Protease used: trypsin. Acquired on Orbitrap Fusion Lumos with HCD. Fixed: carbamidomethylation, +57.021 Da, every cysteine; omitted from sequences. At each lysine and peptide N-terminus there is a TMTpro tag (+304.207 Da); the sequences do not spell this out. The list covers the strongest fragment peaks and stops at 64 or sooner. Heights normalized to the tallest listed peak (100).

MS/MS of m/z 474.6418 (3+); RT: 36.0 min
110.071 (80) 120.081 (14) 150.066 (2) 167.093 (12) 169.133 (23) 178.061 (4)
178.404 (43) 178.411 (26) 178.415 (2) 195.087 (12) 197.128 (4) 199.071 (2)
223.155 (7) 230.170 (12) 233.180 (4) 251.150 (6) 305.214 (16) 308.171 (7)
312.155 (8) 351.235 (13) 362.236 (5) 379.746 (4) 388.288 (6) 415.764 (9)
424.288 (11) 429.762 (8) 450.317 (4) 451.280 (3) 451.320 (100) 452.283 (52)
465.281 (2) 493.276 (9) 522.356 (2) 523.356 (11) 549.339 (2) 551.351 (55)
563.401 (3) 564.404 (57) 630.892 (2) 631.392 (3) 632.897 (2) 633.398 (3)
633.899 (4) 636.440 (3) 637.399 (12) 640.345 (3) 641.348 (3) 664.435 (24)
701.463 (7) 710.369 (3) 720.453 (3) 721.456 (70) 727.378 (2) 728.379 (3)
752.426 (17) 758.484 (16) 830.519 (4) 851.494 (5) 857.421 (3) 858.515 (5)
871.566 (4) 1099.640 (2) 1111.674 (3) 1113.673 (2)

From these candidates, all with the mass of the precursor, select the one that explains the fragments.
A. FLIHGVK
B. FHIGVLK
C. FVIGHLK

Option C, FVIGHLK.

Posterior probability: 0.99
Assignments: {"H immonium": 110.071, "F immonium": 120.081, "int GH-CO": 167.093, "int GH": 195.087, "int HL-CO": 223.155, "int HL": 251.150, "cleaved tag": 305.214, "int IGH": 308.171, "y3++": 351.235, "y4++": 379.746, "a1": 424.288, "b5++": 429.762, "y1": 451.320, "b1": 452.283, "a2": 523.356, "b2": 551.351, "y2": 564.404, "a3": 636.440, "b3": 664.435, "y3": 701.463, "b4": 721.456, "y4": 758.484, "a5": 830.519, "b5": 858.515, "y5": 871.566}